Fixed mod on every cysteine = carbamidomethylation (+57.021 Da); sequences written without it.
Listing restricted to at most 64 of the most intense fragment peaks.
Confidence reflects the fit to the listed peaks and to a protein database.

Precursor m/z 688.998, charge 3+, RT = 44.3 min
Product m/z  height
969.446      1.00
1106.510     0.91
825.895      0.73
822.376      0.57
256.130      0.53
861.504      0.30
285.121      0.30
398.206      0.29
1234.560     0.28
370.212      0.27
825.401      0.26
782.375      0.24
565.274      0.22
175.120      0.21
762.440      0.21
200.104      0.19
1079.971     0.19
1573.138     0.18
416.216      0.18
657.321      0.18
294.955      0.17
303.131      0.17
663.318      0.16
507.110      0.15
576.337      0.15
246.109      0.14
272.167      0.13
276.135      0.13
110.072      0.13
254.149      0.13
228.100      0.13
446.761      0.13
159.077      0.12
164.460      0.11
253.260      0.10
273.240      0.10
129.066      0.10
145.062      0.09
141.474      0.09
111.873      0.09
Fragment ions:
imm H: 110.07
b2: 145.06
internal GT: 159.08
y1: 175.12
b3-H2O: 228.10
b3: 246.11
internal FQ: 276.14
b4-H2O: 285.12
b4: 303.13
b5-H2O: 398.21
b5: 416.22
y4: 565.27
y6: 822.38
y7: 969.45
y8: 1106.51
y9: 1234.56
Top hit: SGTGLSTNLQHFQEENFR
Reliability: 0.99
Mods: none
Calculated mass: 2063.9661 Da
Matched intensity: 50%
Bonds covered: 10 of 17
Protein match: AN1-type zinc finger protein 4 (ZFAND4, Q86XD8)
Residues: 594-611
Precursor neutral mass: 2063.972 Da
Stretches of unproven order: S1-G2, S6-L9, Q13-E14, E15-F17

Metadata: Taxonomy: Homo sapiens. Peptide fragmentation: HCD.